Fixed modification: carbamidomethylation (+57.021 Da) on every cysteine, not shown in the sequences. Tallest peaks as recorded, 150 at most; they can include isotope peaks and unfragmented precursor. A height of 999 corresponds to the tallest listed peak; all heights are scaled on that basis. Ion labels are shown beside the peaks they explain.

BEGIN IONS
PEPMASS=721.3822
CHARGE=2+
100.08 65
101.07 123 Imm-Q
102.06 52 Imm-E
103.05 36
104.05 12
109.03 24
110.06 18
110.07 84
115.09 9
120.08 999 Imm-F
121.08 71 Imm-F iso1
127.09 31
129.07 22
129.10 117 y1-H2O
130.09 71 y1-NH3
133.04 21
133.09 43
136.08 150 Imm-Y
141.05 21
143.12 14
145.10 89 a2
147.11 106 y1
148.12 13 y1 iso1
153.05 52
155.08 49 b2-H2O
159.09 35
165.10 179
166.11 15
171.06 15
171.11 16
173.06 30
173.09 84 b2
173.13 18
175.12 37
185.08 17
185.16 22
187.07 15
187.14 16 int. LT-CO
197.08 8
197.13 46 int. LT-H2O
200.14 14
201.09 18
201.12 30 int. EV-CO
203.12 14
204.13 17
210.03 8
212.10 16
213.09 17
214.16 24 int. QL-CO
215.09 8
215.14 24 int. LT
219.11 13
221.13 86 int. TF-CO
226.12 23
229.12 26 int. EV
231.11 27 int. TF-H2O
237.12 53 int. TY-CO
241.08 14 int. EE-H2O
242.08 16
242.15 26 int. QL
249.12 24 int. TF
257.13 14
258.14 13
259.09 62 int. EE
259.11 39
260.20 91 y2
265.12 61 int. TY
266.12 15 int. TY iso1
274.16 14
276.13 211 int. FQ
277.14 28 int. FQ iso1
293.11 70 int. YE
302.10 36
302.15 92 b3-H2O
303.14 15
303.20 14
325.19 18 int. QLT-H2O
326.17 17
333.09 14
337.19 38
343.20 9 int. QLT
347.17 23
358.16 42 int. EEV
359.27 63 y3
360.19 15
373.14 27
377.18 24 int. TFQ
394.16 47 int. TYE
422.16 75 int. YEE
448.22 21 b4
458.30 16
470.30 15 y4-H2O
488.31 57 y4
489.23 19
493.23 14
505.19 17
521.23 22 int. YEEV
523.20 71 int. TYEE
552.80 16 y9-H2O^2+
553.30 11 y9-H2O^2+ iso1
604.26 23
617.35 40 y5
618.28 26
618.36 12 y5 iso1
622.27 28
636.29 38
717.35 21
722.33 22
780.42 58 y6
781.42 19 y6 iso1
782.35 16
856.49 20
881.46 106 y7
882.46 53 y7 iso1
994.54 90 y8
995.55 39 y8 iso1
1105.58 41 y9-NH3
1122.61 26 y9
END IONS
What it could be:
#1 ATFQLTYEEVLK (99%)
Modifications: none
Precursor mass error: -0.1 ppm
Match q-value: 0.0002
Taxon: Rattus norvegicus
Precursor neutral mass: 1440.750 Da

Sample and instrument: Species: Rattus norvegicus. The sample: method: nanoLC-MS/MS, data-dependent acquisition, label-free. Proteins were proteolysed with trypsin.